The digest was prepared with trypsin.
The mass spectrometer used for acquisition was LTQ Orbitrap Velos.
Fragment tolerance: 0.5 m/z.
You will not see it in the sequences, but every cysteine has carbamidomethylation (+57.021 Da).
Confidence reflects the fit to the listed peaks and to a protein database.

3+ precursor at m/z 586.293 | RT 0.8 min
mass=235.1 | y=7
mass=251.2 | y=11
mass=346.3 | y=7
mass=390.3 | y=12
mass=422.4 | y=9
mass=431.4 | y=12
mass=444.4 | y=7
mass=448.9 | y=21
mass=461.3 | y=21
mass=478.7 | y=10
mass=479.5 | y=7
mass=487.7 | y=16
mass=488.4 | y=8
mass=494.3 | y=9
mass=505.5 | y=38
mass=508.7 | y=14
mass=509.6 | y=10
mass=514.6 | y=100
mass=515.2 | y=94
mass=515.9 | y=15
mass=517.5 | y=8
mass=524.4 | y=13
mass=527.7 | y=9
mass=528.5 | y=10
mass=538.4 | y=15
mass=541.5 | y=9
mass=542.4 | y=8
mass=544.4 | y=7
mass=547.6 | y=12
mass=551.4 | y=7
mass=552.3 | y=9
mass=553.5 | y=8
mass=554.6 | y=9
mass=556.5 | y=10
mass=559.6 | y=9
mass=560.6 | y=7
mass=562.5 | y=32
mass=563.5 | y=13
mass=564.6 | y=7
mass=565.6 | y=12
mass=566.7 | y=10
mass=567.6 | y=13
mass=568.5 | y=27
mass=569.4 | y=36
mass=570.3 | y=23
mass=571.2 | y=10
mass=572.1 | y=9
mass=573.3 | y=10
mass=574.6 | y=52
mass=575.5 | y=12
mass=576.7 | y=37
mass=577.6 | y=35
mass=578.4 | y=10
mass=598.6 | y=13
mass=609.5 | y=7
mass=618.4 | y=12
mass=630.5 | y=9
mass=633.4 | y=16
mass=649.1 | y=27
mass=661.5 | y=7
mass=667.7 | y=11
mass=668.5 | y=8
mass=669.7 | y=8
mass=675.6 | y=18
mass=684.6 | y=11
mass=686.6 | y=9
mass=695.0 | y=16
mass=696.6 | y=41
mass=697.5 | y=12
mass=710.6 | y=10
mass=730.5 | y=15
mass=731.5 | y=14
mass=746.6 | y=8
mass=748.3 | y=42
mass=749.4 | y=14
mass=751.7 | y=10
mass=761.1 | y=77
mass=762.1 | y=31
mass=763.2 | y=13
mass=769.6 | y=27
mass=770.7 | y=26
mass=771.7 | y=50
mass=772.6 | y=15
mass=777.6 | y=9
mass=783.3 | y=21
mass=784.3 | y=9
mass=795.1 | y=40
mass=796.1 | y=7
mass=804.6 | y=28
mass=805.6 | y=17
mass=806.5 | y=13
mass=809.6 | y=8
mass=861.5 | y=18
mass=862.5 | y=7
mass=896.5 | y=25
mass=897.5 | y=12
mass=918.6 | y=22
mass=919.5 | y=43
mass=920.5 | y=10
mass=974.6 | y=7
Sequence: ASNQGEPVILDATADAGK
Confidence in the match: 90%
PTMs: none | Molecular formula: C73H121N21O29 | Calculated monoisotopic mass: 1755.8639 Da | Explained intensity: 23% | Bond coverage: 8 of 17 | Neutral mass: 1755.857 Da | Order taken from the database: A1-V8, D15-A16, G17-K18
Matched peaks:
  390.3 y4
  431.4 y9²⁺
  448.9 b9²⁺
  461.3 y5
  505.5 b10²⁺
  544.4 y6-H2O
  562.5 y6
  563.5 y6 13C
  569.4 b6-H2O
  598.6 b12²⁺
  633.4 y7
  649.1 b13²⁺
  748.3 y8
  749.4 y8 13C
  777.6 b16²⁺
  783.3 b8
  784.3 b8 13C
  861.5 y9
  862.5 y9 13C
  896.5 b9
  897.5 b9 13C
  974.6 y10